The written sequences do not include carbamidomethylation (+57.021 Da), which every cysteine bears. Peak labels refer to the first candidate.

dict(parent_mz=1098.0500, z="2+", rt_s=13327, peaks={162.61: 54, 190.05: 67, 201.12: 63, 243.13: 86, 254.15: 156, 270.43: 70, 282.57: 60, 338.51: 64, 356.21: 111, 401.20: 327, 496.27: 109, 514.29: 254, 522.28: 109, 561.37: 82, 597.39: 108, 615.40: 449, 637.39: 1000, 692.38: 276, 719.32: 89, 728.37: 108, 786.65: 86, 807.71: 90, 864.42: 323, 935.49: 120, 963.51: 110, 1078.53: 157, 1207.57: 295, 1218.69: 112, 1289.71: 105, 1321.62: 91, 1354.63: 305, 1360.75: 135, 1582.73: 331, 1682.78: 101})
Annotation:
522.28: y4
692.38: y6
864.42: y8
963.51: y9
1078.53: y10
1207.57: y11
1354.63: y12
1582.73: y14
401.20: b4
514.29: b5
728.37: b7
254.15: b3-H2O
496.27: b5-H2O
201.12: int(SL)
243.13: int(LE)
356.21: int(LEI)
Interpretation: ASLEIVDLFEDVGDGIMLMK [confident]
Mods: none; Precursor error: -2.1 ppm; Explained intensity: 52%; Cleavages seen: 11 of 19; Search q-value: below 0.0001; Stretches of unproven order: A1-E4, G13-D14, G15-I16, M17-K20

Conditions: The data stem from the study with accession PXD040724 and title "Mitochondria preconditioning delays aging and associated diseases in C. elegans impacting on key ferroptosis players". The sample was obtained from Caenorhabditis elegans. The study asks whether mild iron depletion, through frataxin silencing or the iron chelator bipyridine, protects C. elegans against hypoxia-, age- and proteotoxicity-induced neuromuscular decline, possibly by counteracting ferroptosis. Proteomics of worm lysates was used to examine the mechanism. Recorded for this sample: material: whole worms; extract: tryptic digest of worm lysate. Digestion was done with trypsin. MS used: Q Exactive.